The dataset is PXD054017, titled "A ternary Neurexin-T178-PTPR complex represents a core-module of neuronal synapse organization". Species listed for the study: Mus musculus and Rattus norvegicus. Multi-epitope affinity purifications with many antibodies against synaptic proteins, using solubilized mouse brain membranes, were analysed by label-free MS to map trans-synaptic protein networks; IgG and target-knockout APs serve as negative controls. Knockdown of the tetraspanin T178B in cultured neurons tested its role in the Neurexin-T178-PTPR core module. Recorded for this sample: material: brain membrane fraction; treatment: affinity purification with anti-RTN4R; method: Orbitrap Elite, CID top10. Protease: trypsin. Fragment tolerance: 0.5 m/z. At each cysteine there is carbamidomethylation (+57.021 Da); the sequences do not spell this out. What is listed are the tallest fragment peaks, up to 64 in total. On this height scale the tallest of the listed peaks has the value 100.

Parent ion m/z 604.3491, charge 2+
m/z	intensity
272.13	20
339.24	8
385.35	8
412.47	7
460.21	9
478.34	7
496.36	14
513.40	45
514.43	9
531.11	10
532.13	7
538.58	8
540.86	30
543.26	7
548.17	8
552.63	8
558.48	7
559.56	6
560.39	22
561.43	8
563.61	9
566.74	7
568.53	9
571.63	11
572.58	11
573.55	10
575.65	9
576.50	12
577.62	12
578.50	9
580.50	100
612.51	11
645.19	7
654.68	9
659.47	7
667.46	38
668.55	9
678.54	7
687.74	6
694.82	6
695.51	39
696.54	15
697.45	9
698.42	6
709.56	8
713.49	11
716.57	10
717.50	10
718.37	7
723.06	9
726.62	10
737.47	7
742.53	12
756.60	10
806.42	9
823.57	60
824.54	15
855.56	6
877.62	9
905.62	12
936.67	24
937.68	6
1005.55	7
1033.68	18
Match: [Formyl]-SRLPNVPLQR (70%); alternatively S[Formyl]RLPNVPLQR (15%)
Measured neutral mass: 1206.684 Da
Assignments (first sequence):
b2: 272.13
b3: 385.35
y7++: 412.47
y4-NH3: 496.36
y4: 513.40
y4 isotope: 514.43
y5: 612.51
a6: 667.46
b6-NH3: 678.54
b6: 695.51
b6 isotope: 696.54
y6-NH3: 709.56
y6: 726.62
y7: 823.57
y7 isotope: 824.54
a8: 877.62
b8: 905.62
y8: 936.67
y8 isotope: 937.68
b9: 1033.68